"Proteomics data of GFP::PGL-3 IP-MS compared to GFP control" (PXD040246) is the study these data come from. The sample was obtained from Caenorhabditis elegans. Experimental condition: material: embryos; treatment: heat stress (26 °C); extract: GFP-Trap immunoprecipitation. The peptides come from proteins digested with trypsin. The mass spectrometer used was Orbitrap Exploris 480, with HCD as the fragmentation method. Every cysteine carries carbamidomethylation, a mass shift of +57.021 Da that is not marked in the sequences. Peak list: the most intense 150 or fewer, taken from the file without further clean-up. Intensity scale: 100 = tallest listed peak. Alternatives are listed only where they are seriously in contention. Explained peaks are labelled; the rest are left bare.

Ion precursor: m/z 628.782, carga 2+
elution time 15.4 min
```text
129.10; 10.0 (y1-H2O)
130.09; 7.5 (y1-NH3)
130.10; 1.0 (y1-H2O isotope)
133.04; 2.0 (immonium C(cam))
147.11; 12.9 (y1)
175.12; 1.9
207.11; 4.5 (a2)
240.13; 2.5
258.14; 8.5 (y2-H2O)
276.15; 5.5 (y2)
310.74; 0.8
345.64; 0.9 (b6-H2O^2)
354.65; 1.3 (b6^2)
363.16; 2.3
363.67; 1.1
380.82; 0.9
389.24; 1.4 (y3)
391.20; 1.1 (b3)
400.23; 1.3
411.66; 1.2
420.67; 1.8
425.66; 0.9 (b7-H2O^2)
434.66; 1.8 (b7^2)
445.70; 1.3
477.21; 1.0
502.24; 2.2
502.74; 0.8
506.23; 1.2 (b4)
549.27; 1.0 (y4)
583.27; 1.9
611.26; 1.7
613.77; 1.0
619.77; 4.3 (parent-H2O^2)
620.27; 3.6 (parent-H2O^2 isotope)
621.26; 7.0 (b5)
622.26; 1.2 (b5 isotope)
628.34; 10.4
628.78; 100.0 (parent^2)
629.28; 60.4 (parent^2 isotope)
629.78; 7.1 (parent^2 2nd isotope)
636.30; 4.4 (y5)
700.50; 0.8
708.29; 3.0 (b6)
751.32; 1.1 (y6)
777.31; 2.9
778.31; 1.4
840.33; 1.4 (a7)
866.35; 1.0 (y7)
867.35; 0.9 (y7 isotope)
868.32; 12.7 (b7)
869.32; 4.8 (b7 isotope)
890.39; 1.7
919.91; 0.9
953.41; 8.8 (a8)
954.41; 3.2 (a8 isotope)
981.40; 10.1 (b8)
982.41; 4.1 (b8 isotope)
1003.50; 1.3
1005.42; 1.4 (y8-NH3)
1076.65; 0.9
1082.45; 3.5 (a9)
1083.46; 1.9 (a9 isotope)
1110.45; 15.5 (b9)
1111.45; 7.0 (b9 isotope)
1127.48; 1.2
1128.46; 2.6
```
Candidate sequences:
1. SFRDDSCLEK	confident
Mods: only the fixed ones
Elemental formula: C51H81N15O20S
Calculated monoisotopic mass: 1255.5503 Da
Matched intensity: 87%
Bonds covered: 7 of 9
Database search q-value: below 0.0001
Protein's organism: Caenorhabditis elegans